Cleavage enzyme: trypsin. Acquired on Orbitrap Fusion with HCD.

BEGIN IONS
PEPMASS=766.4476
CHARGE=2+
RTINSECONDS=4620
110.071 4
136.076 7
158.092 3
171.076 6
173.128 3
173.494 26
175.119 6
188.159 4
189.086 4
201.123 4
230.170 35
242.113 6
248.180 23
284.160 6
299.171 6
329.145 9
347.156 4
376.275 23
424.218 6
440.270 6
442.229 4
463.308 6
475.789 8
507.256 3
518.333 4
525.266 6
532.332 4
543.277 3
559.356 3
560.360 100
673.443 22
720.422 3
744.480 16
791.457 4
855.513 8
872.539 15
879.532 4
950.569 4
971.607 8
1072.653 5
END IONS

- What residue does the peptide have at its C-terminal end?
  Lysine, written K.

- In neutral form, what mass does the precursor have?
  Neutral mass: 1530.881 Da; formula: (m/z − 1.00728) × 2.

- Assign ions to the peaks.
  560.36 (y_3), 230.17 (cleaved tag), 376.28 (y_1), 673.44 (y_4), 744.48 (y_5), 872.54 (y_6), 329.15 (b_4-H2O), 971.61 (y_7), 855.51 (y_6-NH3), 242.11 (b_3-H2O), 463.31 (y_2), 299.17 (int(VQA)), 171.08 (b_2-H2O), 1072.65 (y_8), 189.09 (b_2), 442.23 (b_5-H2O), 347.16 (b_4), 201.12 (int(SL)), 543.28 (b_6-H2O), 173.13 (int(SL-CO))

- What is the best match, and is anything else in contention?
  TSASLTVQALPSK(tmt) (0.99)

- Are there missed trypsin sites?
  Zero.

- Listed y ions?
  y1, y2, y3, y4, y5, y6, y7 and y8.